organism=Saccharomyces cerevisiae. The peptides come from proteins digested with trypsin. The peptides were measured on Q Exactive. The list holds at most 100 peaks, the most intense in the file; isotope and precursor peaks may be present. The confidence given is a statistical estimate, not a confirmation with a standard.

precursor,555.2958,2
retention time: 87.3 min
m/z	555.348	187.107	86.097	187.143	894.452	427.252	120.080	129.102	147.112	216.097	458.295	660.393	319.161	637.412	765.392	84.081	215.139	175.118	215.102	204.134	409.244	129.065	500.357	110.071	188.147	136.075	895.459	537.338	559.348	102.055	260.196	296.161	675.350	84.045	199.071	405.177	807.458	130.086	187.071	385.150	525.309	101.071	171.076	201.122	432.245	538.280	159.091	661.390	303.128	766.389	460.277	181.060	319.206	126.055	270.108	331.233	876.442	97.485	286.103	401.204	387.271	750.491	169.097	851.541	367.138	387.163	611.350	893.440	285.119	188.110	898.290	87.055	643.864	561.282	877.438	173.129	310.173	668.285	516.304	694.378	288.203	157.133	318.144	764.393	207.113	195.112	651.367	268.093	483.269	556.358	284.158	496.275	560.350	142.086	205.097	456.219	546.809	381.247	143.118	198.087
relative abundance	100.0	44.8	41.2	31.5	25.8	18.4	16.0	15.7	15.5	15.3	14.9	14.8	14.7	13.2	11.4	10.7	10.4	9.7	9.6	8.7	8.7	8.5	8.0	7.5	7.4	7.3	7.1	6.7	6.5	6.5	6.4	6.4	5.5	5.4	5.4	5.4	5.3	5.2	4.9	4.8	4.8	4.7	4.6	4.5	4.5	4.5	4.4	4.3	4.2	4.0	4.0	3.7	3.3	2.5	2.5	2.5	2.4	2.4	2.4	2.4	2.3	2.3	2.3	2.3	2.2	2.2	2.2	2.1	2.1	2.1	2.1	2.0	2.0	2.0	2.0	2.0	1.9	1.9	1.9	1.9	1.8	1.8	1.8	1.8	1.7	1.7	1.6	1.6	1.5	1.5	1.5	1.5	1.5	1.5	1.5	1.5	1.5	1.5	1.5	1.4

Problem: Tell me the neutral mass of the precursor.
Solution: Subtract 1.00728 from the m/z and multiply the result by 2: 1108.577 Da.

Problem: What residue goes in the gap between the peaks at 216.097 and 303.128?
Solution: The step is 87.031; serine (S) has residue mass 87.032 and matches it.

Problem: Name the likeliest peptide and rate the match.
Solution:
1. TNSFTVEALK [secure, 99%]

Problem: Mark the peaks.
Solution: 84.045 = Imm-E-H2O; 84.081 = Imm-K-NH3; 86.097 = Imm-L/I; 87.055 = Imm-N; 102.055 = Imm-E; 120.080 = Imm-F; 129.102 = y1-H2O; 130.086 = y1-NH3; 147.112 = y1; 198.087 = b2-H2O; 199.071 = b2-NH3; 216.097 = b2; 260.196 = y2; 285.119 = b3-H2O; 286.103 = b3-NH3; 303.128 = b3; 331.233 = y3; 401.204 = int(TVEA); 460.277 = y4; 559.348 = y5; 560.350 = y5 isotope; 660.393 = y6; 807.458 = y7